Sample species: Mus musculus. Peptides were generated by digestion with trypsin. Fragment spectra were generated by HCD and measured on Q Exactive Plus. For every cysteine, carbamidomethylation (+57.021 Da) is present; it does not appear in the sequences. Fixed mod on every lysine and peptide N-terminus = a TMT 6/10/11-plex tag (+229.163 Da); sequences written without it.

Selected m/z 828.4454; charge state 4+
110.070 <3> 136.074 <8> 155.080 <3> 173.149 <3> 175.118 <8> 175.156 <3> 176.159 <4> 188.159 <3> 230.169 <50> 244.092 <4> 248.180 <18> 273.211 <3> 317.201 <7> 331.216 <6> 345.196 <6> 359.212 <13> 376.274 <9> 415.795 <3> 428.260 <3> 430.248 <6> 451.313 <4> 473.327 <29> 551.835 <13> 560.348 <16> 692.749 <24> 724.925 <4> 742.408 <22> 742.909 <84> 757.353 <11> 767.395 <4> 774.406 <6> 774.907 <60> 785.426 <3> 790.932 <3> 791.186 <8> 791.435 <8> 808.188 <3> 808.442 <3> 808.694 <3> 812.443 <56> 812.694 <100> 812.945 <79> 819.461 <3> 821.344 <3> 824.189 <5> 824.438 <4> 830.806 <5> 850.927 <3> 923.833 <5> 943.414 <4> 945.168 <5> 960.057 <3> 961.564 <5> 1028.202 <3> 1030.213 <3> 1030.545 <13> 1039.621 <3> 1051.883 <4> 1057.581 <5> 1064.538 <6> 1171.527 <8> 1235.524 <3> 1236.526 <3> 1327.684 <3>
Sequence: EAM[Oxidation]EDGEIDGNKVTLDW[Dioxidation]AKPK, 90%
Modifications: oxidation on M3 and dioxidation on W17; Chemical formula: C133[13C]16H240N30[15N]4O47S; Calculated monoisotopic mass: 3309.7574 Da; Intensity explained: 57%; Cleavages seen: 10 of 20; From protein: Nucleolin (Ncl, P09405); Position in protein: 625-645; Stretches of unproven order: M3-D5, G6-D9, G10-V13, T14-D16
Marked peaks: 230.169 (tag ion) | 331.216 (a1) | 359.212 (b1) | 376.274 (y1) | 415.795 (y3²⁺) | 430.248 (b2) | 451.313 (y4²⁺) | 473.327 (y2) | 551.835 (y5-NH3²⁺) | 560.348 (y5²⁺) | 692.749 (y12³⁺) | 724.925 (y8²⁺) | 757.353 (b5-CH4SO) | 812.443 (precursor-CH4SO⁴⁺) | 812.694 (precursor-CH4SO⁴⁺ M+1) | 812.945 (precursor-CH4SO⁴⁺ M+2) | 821.344 (b5) | 824.189 (precursor-NH3⁴⁺) | 824.438 (precursor-NH3⁴⁺ M+1) | 830.806 (y16³⁺) | 943.414 (b7-CH4SO) | 1171.527 (b9-CH4SO) | 1235.524 (b9) | 1236.526 (b9 M+1)